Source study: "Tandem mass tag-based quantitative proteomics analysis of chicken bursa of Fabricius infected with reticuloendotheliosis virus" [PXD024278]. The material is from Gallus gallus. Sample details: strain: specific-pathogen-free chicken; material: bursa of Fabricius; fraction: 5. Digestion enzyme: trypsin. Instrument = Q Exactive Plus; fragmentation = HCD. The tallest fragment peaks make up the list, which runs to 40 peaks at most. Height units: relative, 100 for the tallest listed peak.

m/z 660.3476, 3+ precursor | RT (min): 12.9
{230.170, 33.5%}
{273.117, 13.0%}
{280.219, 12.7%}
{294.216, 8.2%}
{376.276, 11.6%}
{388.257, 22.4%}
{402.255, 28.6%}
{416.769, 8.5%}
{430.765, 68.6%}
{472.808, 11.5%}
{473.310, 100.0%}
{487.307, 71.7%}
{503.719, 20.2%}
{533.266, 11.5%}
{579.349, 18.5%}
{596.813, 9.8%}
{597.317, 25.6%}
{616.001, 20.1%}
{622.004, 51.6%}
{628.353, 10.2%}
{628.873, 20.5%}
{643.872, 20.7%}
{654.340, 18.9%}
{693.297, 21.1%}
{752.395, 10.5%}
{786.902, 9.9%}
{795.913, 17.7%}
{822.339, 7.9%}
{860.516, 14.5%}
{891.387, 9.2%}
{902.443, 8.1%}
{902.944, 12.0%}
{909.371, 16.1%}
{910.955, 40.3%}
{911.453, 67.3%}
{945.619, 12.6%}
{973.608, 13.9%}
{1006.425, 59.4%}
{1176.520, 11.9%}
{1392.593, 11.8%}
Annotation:
mz,ion
230.170,cleaved tag
273.117,y2-17
294.216,b1^2
402.255,b3^2
430.765,b4^2
487.307,b5^2
503.719,y9^2
533.266,y5
579.349,b7^2
643.872,b8^2
654.340,parent-18^3
693.297,y6
752.395,b10^2
786.902,b11-18^2
795.913,b11^2
822.339,y7
860.516,b4
909.371,y8
973.608,b5
1006.425,y9
1176.520,y11
1392.593,y13
Candidates, best first:
  [TMT6plex]-K[TMT6plex]SEGLPSEC[Carbamidomethyl]GSVRD, probability 99%
PTMs: a TMT 6/10/11-plex tag on the N-terminus, a TMT 6/10/11-plex tag on K1 and carbamidomethylation on C9; Precursor mass error: +0.7 ppm; Share of listed intensity explained: 53%; From protein: Homeodomain-only protein (HOPX, Q8JHU0); Protein positions: 60-73; Species: Gallus gallus